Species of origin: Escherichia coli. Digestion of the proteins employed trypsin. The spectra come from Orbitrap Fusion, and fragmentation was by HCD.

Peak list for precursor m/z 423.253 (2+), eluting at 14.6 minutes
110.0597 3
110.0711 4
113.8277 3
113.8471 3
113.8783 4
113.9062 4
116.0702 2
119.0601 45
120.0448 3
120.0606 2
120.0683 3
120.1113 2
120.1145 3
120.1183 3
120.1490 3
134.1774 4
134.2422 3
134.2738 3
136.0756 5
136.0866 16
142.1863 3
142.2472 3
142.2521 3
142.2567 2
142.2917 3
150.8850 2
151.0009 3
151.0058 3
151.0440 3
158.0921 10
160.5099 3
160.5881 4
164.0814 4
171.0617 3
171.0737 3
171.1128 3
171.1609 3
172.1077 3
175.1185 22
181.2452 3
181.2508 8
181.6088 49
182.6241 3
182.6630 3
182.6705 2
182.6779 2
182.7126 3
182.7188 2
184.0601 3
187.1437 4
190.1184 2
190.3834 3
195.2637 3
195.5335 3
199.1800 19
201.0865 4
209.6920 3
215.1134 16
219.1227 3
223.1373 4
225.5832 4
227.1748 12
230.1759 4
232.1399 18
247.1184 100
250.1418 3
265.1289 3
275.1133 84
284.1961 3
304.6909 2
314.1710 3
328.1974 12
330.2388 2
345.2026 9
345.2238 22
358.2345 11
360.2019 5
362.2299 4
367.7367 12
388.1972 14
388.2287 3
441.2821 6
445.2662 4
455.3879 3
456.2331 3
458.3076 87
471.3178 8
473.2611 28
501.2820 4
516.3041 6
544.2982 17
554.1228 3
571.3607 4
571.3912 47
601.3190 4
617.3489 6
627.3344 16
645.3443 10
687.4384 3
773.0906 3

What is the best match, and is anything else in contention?
[+42.0106]-MTLLAVR
Conf.: probable, 95%

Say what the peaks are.
y1 +R 175.1185, y3 +AV 345.2238, y4 +L 458.3076, y5 +L 571.3912, y1-NH3 158.0921, y3-NH3 328.1974, y4-NH3 441.2821, int(LAV) 284.1961

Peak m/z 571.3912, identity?
The ion y5 gives the peak at m/z 571.3912; it corresponds to the last 5 residues (LLAVR), charge 1+.